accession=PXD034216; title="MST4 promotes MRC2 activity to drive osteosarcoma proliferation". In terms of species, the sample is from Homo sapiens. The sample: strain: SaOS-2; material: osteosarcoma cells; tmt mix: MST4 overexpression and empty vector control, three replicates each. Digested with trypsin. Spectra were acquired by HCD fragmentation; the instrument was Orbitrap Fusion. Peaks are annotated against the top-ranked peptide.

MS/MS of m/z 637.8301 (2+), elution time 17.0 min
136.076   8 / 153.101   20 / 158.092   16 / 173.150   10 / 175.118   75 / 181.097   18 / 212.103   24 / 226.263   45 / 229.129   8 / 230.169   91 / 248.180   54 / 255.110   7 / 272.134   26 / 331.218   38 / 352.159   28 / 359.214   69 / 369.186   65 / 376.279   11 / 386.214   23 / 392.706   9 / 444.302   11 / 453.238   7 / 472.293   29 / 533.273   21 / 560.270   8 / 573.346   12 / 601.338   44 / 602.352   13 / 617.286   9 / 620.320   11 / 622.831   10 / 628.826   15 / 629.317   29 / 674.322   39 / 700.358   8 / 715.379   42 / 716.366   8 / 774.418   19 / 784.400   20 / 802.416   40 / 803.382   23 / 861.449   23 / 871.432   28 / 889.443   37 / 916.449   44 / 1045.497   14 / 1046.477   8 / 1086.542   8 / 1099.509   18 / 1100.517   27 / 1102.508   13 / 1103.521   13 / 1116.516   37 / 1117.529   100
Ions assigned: 158.092 is y1-NH3, 175.118 is y1, 212.103 is internal PN, 230.169 is whole tag, 272.134 is y2-NH3, 331.218 is a1, 359.214 is b1, 369.186 is y3-NH3, 386.214 is y3, 444.302 is a2, 472.293 is b2, 560.270 is y5, 573.346 is a3, 601.338 is b3, 628.826 is prec-H2O++, 629.317 is prec-NH3++, 674.322 is y6, 715.379 is b4, 774.418 is a5, 784.400 is b5-H2O, 802.416 is b5, 861.449 is a6, 871.432 is b6-H2O, 889.443 is b6, 916.449 is y8
ID: [TMT6plex]-EIENSSPNR, secure, 99%
Modified residues: a TMT 6/10/11-plex tag on the N-terminus
Formula: C49[13C]4H88N15[15N]O20
Monoisotopic mass: 1273.6465 Da
Precursor neutral mass: 1273.646 Da
Residues whose order the peaks leave open: P7-N8